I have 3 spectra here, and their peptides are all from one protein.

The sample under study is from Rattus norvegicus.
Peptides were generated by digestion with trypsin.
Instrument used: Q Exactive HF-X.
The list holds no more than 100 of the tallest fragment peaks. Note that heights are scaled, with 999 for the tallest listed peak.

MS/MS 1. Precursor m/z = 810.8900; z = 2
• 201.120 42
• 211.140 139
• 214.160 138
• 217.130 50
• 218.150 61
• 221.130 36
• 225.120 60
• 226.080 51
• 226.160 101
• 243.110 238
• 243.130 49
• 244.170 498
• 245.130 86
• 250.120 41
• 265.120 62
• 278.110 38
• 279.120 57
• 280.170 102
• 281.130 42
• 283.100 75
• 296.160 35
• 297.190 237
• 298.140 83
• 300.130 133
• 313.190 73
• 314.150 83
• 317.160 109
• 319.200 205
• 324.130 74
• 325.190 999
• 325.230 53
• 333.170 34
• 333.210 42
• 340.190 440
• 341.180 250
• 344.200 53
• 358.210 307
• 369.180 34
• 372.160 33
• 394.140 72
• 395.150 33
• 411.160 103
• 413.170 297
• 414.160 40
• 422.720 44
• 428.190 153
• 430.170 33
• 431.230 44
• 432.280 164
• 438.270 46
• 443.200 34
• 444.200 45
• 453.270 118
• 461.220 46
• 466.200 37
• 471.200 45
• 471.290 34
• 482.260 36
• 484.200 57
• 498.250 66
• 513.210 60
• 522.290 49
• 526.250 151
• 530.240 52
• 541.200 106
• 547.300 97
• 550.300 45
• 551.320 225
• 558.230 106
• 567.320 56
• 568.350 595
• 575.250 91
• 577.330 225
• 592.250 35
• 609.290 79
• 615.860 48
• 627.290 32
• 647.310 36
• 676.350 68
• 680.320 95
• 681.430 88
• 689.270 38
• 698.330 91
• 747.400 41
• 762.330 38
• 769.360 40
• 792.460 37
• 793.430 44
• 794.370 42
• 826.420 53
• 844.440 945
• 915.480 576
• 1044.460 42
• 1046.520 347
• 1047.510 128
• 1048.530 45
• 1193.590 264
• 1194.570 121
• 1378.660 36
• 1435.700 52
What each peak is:
201.120: y2-NH3
218.150: y2
226.080: b3-NH3
243.110: b3
283.100: b4-NH3
298.140: int(PAE)
300.130: b4
319.200: y3
369.180: int(APAE)
411.160: b5-NH3
413.170: int(PAED)
422.720: y8^2+
428.190: b5
432.280: y4
526.250: int(PAEDI)
547.300: y5
558.230: b6-NH3
575.250: b6
676.350: y6
689.270: b7-NH3
747.400: y7
826.420: y8-H2O
844.440: y8
915.480: y9
1046.520: y10
1193.590: y11
1378.660: y13
1435.700: y14
Peptide call: NAGGQFMAPAEDITAK (confidence 99%)

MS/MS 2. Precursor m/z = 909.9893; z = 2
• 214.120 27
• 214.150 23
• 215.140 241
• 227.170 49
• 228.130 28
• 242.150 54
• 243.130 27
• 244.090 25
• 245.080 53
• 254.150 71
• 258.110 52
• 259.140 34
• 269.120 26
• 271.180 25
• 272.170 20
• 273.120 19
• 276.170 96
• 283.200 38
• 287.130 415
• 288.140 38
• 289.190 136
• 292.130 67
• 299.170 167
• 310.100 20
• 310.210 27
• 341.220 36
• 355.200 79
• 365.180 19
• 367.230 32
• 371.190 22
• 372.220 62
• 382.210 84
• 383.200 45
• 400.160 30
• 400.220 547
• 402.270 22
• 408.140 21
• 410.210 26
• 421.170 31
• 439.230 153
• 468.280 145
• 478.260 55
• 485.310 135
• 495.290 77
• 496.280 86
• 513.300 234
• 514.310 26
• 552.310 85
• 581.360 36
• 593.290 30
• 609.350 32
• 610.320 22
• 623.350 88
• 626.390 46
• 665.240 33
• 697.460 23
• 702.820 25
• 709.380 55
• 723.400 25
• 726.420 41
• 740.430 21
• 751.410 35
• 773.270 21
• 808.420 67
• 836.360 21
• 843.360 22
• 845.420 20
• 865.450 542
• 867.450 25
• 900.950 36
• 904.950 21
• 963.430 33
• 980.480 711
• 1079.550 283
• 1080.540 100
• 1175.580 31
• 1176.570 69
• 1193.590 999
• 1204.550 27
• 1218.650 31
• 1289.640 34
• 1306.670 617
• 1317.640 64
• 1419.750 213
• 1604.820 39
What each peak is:
214.120: int(NV)
215.140: b2
242.150: int(QL)
254.150: b3-H2O
259.140: y2-NH3
276.170: y2
299.170: int(GQL)
341.220: int(LIN)
382.210: b4-H2O
383.200: b4-NH3
400.220: b4
439.230: y3
485.310: a5
495.290: b5-H2O
496.280: b5-NH3
513.300: b5
552.310: y4
609.350: b6-NH3
623.350: y5
626.390: b6
723.400: b7-NH3
740.430: b7
751.410: y6
808.420: y7
865.450: y8
980.480: y9
1079.550: y10
1175.580: y11-H2O
1176.570: y11-NH3
1193.590: y11
1289.640: y12-NH3
1306.670: y12
1419.750: y13
1604.820: y15
Peptide call: ITGQLINVDGGQALYTR (confidence 99%)

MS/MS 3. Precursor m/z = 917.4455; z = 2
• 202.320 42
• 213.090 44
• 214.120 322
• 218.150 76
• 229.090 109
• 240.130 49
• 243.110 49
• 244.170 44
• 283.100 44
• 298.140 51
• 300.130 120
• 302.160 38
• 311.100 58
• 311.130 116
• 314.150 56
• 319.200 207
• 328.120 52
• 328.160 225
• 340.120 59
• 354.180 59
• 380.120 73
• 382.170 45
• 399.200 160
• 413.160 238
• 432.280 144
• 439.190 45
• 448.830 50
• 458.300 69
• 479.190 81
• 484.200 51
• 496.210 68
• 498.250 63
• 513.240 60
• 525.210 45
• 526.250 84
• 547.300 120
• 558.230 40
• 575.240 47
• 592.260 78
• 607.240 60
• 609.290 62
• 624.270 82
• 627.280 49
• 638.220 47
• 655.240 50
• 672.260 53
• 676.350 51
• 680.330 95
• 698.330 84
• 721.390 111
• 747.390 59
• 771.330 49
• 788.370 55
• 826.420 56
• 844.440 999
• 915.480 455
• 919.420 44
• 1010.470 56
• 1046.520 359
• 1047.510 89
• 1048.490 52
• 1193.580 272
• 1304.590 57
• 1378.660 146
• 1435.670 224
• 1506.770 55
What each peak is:
214.120: b2
218.150: y2
243.110: int(NAG)
298.140: int(PAE)
300.130: int(NNA)
311.130: b3-NH3
319.200: y3
328.160: b3
382.170: b4-NH3
399.200: b4
432.280: y4
439.190: b5-NH3
496.210: b6-NH3
513.240: b6
526.250: int(PAEDI)
547.300: y5
624.270: b7-NH3
676.350: y6
747.390: y7
771.330: b8-NH3
788.370: b8
826.420: y8-H2O
844.440: y8
915.480: y9
919.420: b9
1046.520: y10
1193.580: y11
1378.660: y13
1435.670: y14
Peptide call: VNNAGGQFMAPAEDITAK (confidence 99%)

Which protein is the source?
Peroxisomal trans-2-enoyl-CoA reductase (Pecr, Q9WVK3).

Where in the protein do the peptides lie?
VNNAGGQFMAPAEDITAK (105-122), NAGGQFMAPAEDITAK (107-122), ITGQLINVDGGQALYTR (254-270).

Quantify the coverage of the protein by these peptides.
Together they cover 35 out of 303 residues (12%).